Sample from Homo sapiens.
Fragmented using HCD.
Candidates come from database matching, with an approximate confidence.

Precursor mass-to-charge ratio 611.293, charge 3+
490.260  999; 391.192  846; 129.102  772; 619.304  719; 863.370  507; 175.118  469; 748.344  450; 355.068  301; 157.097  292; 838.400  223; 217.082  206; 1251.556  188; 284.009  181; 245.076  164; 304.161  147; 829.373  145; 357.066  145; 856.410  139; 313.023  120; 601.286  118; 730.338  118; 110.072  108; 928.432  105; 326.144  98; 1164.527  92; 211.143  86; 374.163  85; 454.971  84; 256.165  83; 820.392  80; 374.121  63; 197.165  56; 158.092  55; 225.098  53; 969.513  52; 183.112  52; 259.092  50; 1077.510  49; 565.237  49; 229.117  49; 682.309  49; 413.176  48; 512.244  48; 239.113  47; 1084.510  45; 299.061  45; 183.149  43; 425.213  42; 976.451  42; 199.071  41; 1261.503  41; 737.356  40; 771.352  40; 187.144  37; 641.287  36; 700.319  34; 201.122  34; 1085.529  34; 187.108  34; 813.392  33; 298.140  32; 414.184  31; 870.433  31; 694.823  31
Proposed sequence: GVVSTHSSTLDEEVSER (almost certain)
Modified residues: none
Theoretical neutral mass: 1830.8595 Da
Protein's organism: Homo sapiens
Neutral mass: 1830.857 Da
Residues the ladder does not order: G1-V2, S4-T5
What each peak is:
| m/z | ion |
|---|---|
| 490.26 | y4 |
| 391.19 | y3 |
| 129.10 | a2 |
| 619.30 | y5 |
| 863.37 | y7 |
| 175.12 | y1 |
| 748.34 | y6 |
| 157.10 | b2 |
| 838.40 | y15(2+) |
| 217.08 | internal-SE |
| 1251.56 | y11 |
| 245.08 | internal-DE |
| 304.16 | y2 |
| 829.37 | b16(2+) |
| 856.41 | b9 |
| 601.29 | y5-18 |
| 730.34 | y6-18 |
| 110.07 | imm H |
| 326.14 | internal-STH |
| 1164.53 | y10 |
| 374.16 | y3-17 |
| 256.17 | b3 |
| 820.39 | b16-18(2+) |
| 374.12 | internal-DEE |
| 158.09 | y1-17 |
| 225.10 | internal-HS |
| 969.51 | b10 |
| 259.09 | internal-EE |
| 1077.51 | y9 |
| 229.12 | internal-LD |
| 413.18 | internal-STHS |
| 239.11 | internal-TH |
| 1084.51 | b11 |
| 425.21 | internal-VSTH |
| 976.45 | y8 |
| 199.07 | internal-SE-18 |
| 737.36 | b8-18 |
| 201.12 | internal-LD-28 |
| 187.11 | internal-VS |
| 694.82 | y12(2+) |